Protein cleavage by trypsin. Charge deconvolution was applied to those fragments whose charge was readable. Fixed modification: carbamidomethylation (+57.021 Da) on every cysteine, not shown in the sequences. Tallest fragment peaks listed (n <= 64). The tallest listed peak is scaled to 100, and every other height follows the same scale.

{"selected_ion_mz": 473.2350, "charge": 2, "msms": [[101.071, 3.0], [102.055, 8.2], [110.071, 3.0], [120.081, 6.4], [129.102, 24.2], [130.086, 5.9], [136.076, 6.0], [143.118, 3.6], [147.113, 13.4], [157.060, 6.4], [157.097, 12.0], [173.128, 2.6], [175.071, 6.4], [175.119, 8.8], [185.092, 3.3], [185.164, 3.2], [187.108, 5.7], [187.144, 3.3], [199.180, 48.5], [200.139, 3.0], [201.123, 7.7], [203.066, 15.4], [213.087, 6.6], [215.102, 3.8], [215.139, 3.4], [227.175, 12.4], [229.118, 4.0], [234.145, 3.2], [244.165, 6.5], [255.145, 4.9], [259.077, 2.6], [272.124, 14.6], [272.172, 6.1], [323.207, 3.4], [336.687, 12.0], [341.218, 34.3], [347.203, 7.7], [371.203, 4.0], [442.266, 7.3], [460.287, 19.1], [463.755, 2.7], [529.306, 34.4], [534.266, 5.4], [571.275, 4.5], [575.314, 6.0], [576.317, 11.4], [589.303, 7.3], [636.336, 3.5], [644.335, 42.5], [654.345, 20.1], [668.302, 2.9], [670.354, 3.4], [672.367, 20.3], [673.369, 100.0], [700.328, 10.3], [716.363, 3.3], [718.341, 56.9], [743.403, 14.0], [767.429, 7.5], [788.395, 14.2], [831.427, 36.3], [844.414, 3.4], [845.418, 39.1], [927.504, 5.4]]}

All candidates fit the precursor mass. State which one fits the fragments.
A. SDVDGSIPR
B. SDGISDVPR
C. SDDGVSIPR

Choose A, SDVDGSIPR.

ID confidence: high
Fragment ions:
| m/z | ion |
|---|---|
| 175.071 | a2 |
| 175.119 | y1 |
| 203.066 | b2 |
| 255.145 | y2-NH3 |
| 272.172 | y2 |
| 529.306 | y5 |
| 644.335 | y6 |
| 743.403 | y7 |